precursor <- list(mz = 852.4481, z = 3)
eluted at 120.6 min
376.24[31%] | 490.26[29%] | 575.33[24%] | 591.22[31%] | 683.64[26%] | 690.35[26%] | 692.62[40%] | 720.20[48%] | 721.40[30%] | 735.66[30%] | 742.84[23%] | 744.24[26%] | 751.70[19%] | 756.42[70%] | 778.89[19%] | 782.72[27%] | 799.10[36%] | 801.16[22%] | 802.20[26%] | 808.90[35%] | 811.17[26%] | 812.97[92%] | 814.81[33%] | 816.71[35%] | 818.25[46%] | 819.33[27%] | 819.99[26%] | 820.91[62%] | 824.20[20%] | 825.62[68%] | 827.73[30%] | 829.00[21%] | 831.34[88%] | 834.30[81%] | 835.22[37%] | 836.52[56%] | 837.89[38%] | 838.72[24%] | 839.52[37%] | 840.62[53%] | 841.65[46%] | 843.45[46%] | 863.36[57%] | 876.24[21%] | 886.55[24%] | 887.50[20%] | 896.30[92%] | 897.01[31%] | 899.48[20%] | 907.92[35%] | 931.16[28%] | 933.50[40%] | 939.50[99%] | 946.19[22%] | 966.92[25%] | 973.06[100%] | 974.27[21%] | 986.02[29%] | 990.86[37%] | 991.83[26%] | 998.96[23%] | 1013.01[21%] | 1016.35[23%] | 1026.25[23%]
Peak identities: y1 376.24 | y4 690.35 | b9^2 692.62 | b10^2 756.42 | b11^2 812.97 | b13^2 933.50 | y3 or b3 575.33 | y5 or b5 818.25 | y14^2 or b14^2 990.86
Putative peptide: [TMT6plex]-TLMENQHWNQLIQDAQK[TMT6plex]
Confidence: probable, 90%
Molecular formula: C106[13C]8H181N29[15N]2O33S
Precursor mass error: -5.6 ppm
Share of listed intensity explained: 17%
Bonds covered: 5 of 16
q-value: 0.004
Taxon: Homo sapiens
Measured neutral mass: 2554.322 Da
Order not shown by the fragments: T1-N9, I12-Q13, D14-Q16

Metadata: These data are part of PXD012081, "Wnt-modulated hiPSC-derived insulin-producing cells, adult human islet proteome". Species of origin: Homo sapiens. Sample details: run type: fraction series; material: hiPSC-derived pancreatic endocrine cells and adult pancreatic islets (mixed in TMT pool); extract: basic pH reversed-phase peptide fraction. The peptides result from digestion with trypsin. Mass spectrometer Orbitrap Fusion, fragmentation CID. Fragments were measured at unit resolution, so match them within 0.5 m/z.